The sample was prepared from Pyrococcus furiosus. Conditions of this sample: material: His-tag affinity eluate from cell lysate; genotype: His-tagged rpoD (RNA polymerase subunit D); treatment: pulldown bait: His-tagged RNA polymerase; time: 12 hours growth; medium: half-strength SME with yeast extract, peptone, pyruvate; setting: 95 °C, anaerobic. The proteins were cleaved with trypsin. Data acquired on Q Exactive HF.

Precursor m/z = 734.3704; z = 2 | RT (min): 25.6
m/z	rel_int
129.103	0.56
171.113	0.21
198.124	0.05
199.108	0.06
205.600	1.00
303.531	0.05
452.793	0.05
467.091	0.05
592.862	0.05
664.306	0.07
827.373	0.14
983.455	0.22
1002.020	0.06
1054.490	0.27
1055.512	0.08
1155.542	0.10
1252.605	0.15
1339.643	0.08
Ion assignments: 664.306 = y4, 827.373 = y5 +Y, 983.455 = y7 +GV, 1054.490 = y8 +A, 1155.542 = y9 +T, 1252.605 = y10 +P, 1339.643 = y11 +S, 198.124 = b2-H2O, 199.108 = b2-NH3
What it could be:
#1 KSPTAGVYYYYR [very high]
Elemental formula: C70H98N16O19; Calculated monoisotopic mass: 1466.7194 Da; Explained intensity: 35%; Cleavages seen: 7 of 11; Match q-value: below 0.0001; Observed mass: 1466.726 Da; Order not fixed by the main ion series: G6-V7, Y9-R12